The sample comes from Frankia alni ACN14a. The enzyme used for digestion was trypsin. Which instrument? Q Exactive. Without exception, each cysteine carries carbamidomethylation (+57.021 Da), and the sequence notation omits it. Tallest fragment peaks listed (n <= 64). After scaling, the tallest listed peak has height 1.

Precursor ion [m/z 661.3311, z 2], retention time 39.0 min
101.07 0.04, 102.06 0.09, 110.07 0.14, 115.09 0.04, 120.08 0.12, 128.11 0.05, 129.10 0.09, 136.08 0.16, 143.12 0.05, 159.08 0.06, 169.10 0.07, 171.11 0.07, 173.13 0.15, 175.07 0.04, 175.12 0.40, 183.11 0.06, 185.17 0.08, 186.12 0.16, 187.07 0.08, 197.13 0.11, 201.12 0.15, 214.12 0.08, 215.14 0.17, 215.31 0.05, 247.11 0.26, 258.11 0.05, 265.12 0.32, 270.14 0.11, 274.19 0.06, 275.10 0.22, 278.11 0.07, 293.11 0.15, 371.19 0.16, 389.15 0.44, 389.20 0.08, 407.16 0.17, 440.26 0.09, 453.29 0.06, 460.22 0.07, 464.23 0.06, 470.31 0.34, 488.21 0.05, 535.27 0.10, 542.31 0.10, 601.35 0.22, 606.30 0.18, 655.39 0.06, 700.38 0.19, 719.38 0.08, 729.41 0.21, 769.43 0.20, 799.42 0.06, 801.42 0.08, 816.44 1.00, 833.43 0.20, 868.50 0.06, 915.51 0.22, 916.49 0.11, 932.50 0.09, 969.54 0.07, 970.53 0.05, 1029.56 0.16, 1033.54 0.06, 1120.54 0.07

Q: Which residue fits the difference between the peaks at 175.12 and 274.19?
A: Taking the difference yields 99.07, in agreement with valine (V), residue mass 99.07.

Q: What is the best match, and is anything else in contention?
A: EYNVSQMPVVR
Est. probability: 0.99
Next best: none in contention

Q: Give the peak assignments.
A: y7 at 816.44; b3-H2O at 389.15; y1 at 175.12; y4 at 470.31; a2 at 265.12; b2-H2O at 275.10; y8 at 915.51; y5 at 601.35; y6 at 729.41; b3 at 407.16; y9 at 1029.56; immonium Y at 136.08; NV-CO internal at 186.12; b2 at 293.11; PV internal at 197.13; a1 at 102.06; NV internal at 214.12; YN internal at 278.11; y2 at 274.19; y4-NH3 at 453.29; y7-NH3 at 799.42; b4-H2O at 488.21; immonium Q at 101.07
Another precursor seems to contribute: SSITVNLAAAM[+15.9949]AR, charge 2, m/z 660.85; its peaks: b2 at 175.07; b4 at 389.20; y4 at 464.23; y5 at 535.27; y6 at 606.30; y7 at 719.38; y8 at 833.43; y9 at 932.50; y10 at 1033.54